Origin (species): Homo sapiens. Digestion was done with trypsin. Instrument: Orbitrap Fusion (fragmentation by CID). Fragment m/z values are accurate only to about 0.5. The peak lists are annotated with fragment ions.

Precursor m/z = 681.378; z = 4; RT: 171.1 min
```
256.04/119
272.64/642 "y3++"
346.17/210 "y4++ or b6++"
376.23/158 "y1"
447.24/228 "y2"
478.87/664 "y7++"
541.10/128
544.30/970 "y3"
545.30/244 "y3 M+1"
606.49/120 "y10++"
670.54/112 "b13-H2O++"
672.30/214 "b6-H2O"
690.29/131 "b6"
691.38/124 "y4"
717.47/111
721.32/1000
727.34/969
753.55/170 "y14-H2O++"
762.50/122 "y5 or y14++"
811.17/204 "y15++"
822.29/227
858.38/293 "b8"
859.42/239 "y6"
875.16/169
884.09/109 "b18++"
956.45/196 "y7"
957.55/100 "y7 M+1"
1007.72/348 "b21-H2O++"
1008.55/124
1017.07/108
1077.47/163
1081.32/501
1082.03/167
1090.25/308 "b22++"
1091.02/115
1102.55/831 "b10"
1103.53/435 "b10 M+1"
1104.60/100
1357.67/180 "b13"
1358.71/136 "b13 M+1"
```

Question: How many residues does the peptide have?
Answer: Residue count: 25.

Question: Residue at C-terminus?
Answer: Lysine [K].

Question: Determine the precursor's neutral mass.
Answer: 2721.483 Da = 4 × (m/z − 1.00728).

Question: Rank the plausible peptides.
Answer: (ac)-AQVLHVPAPFPGTPGPASPPAFPAK(tmt) [0.99]

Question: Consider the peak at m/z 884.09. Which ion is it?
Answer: The identity of the m/z 884.09 peak is b18++: the first 18 residues (AQVLHVPAPFPGTPGPAS), charge 2+.

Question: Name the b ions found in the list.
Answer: b6, b8, b10, b13, b18 and b22.